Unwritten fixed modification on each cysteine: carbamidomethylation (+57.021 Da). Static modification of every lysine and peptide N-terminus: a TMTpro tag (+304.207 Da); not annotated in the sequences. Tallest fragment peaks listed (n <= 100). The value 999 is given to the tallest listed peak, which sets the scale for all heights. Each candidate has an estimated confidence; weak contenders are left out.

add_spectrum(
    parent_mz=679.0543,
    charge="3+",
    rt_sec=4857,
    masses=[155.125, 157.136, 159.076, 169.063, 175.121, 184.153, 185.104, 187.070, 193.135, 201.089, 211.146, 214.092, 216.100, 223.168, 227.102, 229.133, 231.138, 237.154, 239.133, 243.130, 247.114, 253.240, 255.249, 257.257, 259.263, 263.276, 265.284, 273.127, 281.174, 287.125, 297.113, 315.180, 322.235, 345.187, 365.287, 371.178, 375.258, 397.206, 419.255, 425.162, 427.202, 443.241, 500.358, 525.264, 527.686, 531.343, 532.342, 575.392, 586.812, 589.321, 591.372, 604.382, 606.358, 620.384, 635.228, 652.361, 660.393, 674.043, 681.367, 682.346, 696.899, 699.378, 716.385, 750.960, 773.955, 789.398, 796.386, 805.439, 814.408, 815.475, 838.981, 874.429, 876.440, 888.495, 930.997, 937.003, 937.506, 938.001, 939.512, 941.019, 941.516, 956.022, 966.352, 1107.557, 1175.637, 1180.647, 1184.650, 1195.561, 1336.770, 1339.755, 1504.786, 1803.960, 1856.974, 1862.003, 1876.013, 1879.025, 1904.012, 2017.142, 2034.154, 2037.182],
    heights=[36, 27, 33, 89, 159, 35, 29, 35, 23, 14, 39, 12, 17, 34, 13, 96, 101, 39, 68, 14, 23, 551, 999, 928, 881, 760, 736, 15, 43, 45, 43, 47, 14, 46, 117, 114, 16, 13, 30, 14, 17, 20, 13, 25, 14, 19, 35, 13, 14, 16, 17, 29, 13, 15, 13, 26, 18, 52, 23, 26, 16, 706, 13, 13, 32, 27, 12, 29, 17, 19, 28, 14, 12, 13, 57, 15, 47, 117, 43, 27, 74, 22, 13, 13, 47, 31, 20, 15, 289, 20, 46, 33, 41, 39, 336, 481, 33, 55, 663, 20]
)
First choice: NIAEGKDPLEGQR
Confidence in the match: fairly confident
Alternatives: -
PTMs: only the fixed ones | Elemental formula: C75[13C]14H149N21[15N]4O28 | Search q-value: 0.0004 | Protein match: AH receptor-interacting protein (Aip, G3I3Z1) | Protein positions: 107-119 | Measured neutral mass: 2034.141 Da
Marked peaks: {"175.121": "y1", "699.378": "y6", "814.408": "y7", "652.361": "y9++", "419.255": "b1", "532.342": "b2", "1336.770": "b7", "773.955": "b9++", "681.367": "y6-H2O", "682.346": "y6-NH3", "796.386": "y7-H2O", "575.392": "a3"}

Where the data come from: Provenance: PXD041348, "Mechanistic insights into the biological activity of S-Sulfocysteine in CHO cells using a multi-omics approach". Sample from Cricetulus griseus. Sample details: run type: fraction series; strain: CHO-K1 GS; material: cells; extract: tryptic peptides, high pH reversed-phase fraction; fraction: fraction 2. The peptides result from digestion with trypsin. The mass spectrometer was timsTOF Pro.